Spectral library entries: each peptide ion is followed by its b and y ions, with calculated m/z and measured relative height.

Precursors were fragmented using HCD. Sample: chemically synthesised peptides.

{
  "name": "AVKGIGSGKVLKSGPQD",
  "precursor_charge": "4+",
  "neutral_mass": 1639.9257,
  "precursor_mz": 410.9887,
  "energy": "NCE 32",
  "productMz": [134.045,171.113,262.103,299.208,356.229,359.156,399.745,416.178,428.266,429.242,449.279,460.617,469.313,503.210,505.821,526.335,558.306,586.817,613.367,631.305,641.896,671.870,744.389,798.483,843.457,897.552,1010.636],
  "I": [100,47,3,15,42,8,2,3,21,19,12,4,19,4,9,11,2,5,6,7,5,9,10,6,8,3,3],
  "assignment": ["y1","b2","y2","b3","b4","y3","b9 2+","y4","b14 3+","y13 3+","b10 2+","b15 3+","b5","y5","b11 2+","b6","y11 2+","y12 2+","b7","y6","b14 2+","y14 2+","y7","b9","y8","b10","b11"]
}

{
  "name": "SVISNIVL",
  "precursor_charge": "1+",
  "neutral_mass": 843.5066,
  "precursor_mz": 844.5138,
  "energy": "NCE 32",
  "productMz": [187.108,231.170,300.192,387.224,501.267,614.351,713.419],
  "I": [45,6,70,15,45,100,7],
  "assignment": ["b2","y2","b3","b4","b5","b6","b7"]
}

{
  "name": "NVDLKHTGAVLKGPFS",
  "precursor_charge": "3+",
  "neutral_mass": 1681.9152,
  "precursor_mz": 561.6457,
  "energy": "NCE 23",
  "productMz": [106.050,214.119,253.118,329.146,350.171,354.195,374.224,404.719,407.193,433.230,442.230,468.749,488.777,518.283,535.287,557.306,574.825,621.354,638.872,648.372,667.383,677.896,707.383,735.409,747.440,784.943,789.444,818.477,875.499,976.546],
  "I": [11,26,3,4,2,2,2,7,5,4,2,8,5,12,8,8,3,5,3,17,4,14,4,100,7,4,9,4,6,2],
  "assignment": ["y1","b2","y2","b3","y3","b6 2+","y7 2+","b7 2+","y4","b8 2+","b4","b9 2+","y10 2+","b10 2+","y5","y11 2+","b11 2+","y12 2+","b12 2+","y6","b13 2+","y13 2+","b6","y14 2+","y7","y15 2+","b15 2+","y8","y9","y10"]
}

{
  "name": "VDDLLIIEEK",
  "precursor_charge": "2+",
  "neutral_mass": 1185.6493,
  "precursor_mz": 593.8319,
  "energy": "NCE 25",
  "productMz": [147.113,215.103,276.155,330.130,405.198,443.214,518.282,556.298,631.366,669.382,744.450,782.466,857.534,911.508,972.561,1040.551,1087.588],
  "I": [5,51,11,65,23,33,53,32,99,18,100,5,25,1,90,1,54],
  "assignment": ["y1","b2","y2","b3","y3","b4","y4","b5","y5","b6","y6","b7","y7","b8","y8","b9","y9"]
}

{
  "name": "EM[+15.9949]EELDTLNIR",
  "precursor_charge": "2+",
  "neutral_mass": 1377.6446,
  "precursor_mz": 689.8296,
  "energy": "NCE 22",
  "productMz": [175.119,277.085,288.203,402.246,406.128,515.330,535.170,551.791,616.378,625.308,648.255,731.405,763.281,844.489,864.329,973.531,977.413,1091.456,1102.574,1204.540],
  "I": [18,23,17,43,8,25,9,5,42,6,7,100,4,59,2,23,2,1,35,1],
  "assignment": ["y1","b2","y2","y3","b3","y4","b4","y9 2+","y5","y10 2+","b5","y6","b6","y7","b7","y8","b8","b9","y9","b10"]
}